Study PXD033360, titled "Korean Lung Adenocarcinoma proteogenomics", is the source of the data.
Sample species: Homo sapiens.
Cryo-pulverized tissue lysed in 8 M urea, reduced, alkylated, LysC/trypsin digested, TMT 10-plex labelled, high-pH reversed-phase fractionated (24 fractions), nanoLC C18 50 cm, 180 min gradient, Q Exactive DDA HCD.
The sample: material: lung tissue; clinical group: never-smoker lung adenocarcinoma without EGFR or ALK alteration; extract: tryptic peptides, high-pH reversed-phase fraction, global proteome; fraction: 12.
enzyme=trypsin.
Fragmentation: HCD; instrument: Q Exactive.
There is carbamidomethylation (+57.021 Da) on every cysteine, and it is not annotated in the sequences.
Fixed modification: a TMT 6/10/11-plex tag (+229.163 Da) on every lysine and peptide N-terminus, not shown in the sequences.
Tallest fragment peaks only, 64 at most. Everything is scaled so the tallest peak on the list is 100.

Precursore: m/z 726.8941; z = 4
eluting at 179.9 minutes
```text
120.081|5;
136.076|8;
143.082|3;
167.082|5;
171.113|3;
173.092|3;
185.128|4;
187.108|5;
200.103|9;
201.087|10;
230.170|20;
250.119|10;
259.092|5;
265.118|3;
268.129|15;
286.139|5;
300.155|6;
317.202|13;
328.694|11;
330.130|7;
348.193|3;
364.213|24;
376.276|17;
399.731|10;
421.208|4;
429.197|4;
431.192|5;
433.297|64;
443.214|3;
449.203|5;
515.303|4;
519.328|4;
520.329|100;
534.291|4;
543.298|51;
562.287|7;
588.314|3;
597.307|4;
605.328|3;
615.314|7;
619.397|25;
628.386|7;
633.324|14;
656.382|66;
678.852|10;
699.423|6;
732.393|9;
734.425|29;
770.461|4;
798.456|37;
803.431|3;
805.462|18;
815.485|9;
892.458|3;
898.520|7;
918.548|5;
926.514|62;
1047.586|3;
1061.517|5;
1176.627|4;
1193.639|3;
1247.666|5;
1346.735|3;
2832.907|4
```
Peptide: SPELAAQPSTYLAVAEELADVSGK (confidence 99%)
Mods: only the fixed ones
Formula: C123[13C]8H212N28[15N]2O43
Intensity explained: 82%
Cleavages seen: 16 of 23
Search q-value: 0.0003
Protein match: Retinol dehydrogenase 13 (RDH13, Q8NBN7)
Location: 263-286
Organism: Homo sapiens
Precursor neutral mass: 2903.547 Da
Ions assigned: {"520.329": "y3+", "656.382": "b4+", "433.297": "y2+", "926.514": "b7+", "543.298": "b3+", "798.456": "b6+", "734.425": "y5+", "619.397": "y4+", "230.170": "tag ion", "805.462": "y6+", "376.276": "y1+", "268.129": "internal PST-H2O", "633.324": "internal PSTYLA", "317.202": "b1+", "201.087": "internal AE", "200.103": "internal AQ", "136.076": "immonium Y", "330.130": "internal AEE", "562.287": "internal PSTYL", "628.386": "a4+", "898.520": "a7+", "300.155": "internal VAE", "286.139": "internal PST", "918.548": "y7+", "1247.666": "y10+", "187.108": "internal VS", "449.203": "internal PSTY", "259.092": "internal EE", "185.128": "internal LA", "1176.627": "y9+", "429.197": "internal VAEE", "515.303": "a3+", "770.461": "a6+", "265.118": "internal TY", "1346.735": "y11+", "1047.586": "y8+", "1193.639": "b10-H2O+", "143.082": "internal AA", "348.193": "internal YLA", "171.113": "internal AV", "173.092": "internal AE-CO", "443.214": "internal AEEL"}